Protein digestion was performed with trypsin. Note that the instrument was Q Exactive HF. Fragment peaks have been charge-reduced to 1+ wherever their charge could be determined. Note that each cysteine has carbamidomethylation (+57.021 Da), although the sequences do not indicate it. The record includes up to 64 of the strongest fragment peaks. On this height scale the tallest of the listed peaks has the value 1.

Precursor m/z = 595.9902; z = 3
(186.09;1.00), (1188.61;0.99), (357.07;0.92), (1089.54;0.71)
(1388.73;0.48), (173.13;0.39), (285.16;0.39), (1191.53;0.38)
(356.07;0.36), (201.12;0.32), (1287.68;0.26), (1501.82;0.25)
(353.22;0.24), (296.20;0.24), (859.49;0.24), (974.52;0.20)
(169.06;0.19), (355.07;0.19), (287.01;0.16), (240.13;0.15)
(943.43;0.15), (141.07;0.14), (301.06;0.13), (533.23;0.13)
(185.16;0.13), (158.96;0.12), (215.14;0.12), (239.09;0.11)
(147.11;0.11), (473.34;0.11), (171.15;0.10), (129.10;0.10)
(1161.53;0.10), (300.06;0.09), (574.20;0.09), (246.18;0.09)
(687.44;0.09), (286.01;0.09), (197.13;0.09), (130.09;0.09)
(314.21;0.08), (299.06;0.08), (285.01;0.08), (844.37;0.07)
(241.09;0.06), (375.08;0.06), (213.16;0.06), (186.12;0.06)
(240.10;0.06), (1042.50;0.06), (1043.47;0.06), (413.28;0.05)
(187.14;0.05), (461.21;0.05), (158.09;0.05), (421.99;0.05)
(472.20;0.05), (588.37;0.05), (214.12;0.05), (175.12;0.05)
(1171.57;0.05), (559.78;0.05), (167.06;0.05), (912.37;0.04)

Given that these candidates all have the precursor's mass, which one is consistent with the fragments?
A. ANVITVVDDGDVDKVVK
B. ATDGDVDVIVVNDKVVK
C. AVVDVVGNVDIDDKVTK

Choice A, ANVITVVDDGDVDKVVK.

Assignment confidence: firm
Identified fragments: 147.11 is y1+, 246.18 is y2+, 173.13 is y3++, 473.34 is y4+, 588.37 is y5+, 687.44 is y6+, 859.49 is y8+, 974.52 is y9+, 1089.54 is y10+, 1188.61 is y11+, 1287.68 is y12+, 1388.73 is y13+, 1501.82 is y14+, 186.09 is b2+, 285.16 is b3+, 129.10 is y1-H2O+, 130.09 is y1-NH3+, 1171.57 is y11-NH3+, 169.06 is b2-NH3+, 158.09 is a2+, 185.16 is internal-VI-CO, 186.12 is internal-NV-CO, 187.14 is internal-IT-CO, 197.13 is internal-IT-H2O, 201.12 is internal-TV, 213.16 is internal-VI, 214.12 is internal-NV, 215.14 is internal-IT, 296.20 is internal-VIT-H2O, 314.21 is internal-VIT, 413.28 is internal-VITV